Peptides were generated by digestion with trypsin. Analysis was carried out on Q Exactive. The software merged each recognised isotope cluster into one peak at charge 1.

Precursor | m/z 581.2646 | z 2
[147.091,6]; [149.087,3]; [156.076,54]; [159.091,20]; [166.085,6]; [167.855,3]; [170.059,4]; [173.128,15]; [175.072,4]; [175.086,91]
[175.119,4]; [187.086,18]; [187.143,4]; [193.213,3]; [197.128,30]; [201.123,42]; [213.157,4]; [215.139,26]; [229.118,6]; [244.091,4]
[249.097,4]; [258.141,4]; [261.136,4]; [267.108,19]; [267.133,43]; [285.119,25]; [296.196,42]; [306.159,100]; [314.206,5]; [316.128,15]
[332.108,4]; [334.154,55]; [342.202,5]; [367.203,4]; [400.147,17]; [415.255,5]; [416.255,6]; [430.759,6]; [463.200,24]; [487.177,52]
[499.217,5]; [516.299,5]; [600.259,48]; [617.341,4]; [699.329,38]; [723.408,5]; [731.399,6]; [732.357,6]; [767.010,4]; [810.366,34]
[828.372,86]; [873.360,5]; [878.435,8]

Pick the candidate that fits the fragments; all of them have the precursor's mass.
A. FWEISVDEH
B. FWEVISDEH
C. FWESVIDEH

FWEVISDEH, listed as B.

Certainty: almost certain, 99%
Marked peaks: 156.076 (y1), 159.091 (imm W), 173.128 (internal-IS-CO), 201.123 (internal-IS), 229.118 (internal-EV), 244.091 (y4^2), 267.108 (y2-H2O), 285.119 (y2), 306.159 (a2), 316.128 (internal-WE), 332.108 (internal-SDE), 334.154 (b2), 342.202 (internal-EVI), 400.147 (y3), 463.200 (b3), 487.177 (y4), 600.259 (y5), 699.329 (y6), 810.366 (y7-H2O), 828.372 (y7)